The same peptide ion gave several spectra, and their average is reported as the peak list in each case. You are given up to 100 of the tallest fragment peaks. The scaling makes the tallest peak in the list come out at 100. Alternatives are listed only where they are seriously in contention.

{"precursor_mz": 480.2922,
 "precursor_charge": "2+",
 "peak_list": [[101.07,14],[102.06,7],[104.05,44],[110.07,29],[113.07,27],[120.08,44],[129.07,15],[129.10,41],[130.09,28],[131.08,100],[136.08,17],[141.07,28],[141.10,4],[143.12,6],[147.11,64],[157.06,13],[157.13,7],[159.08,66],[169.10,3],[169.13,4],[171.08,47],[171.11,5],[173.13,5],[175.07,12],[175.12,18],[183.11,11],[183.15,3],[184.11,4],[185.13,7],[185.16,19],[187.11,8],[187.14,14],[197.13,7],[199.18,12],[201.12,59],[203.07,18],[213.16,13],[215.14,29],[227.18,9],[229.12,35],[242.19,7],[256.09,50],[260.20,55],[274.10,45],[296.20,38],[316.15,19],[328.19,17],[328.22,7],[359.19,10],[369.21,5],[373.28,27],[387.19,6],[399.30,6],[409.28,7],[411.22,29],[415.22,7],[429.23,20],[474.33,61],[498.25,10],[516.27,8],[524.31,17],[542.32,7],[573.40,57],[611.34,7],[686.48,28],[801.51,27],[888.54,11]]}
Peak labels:
* 147.11 = y1 +K
* 260.20 = y2 +L
* 373.28 = y3 +L
* 474.33 = y4 +T
* 573.40 = y5 +V
* 686.48 = y6 +L
* 801.51 = y7 +D
* 888.54 = y8 +S
* 159.08 = b2 +AS
* 274.10 = b3 +D
* 387.19 = b4 +L
* 129.10 = y1-H2O
* 130.09 = y1-NH3
* 242.19 = y2-H2O
* 141.07 = b2-H2O
* 256.09 = b3-H2O
* 131.08 = a2
* 359.19 = a4
* 173.13 = internal VT-CO
* 175.07 = internal SD-CO
* 183.11 = internal VT-H2O
* 185.16 = internal LV-CO
* 187.14 = internal TL-CO
* 197.13 = internal TL-H2O
* 199.18 = internal LL-CO
* 201.12 = internal VT
* 203.07 = internal SD
* 213.16 = internal LV
* 215.14 = internal TL
* 227.18 = internal LL
* 229.12 = internal DL
* 316.15 = internal SDL
* 328.19 = internal DLV
* 328.22 = internal TLL
* 415.22 = internal SDLV
* 429.23 = internal DLVT
Candidate: ASDLVTLLK (secure)
Mods: none
Molecular formula: C43H78N10O14
Matched intensity: 69%
Protein match: 5,10-methylenetetrahydrofolate reductase (metF, P0AEZ1)
Residues: 132-140
Taxon: Escherichia coli
Order taken from the database: none

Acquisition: The specimen is from Escherichia coli. Fragmentation: HCD.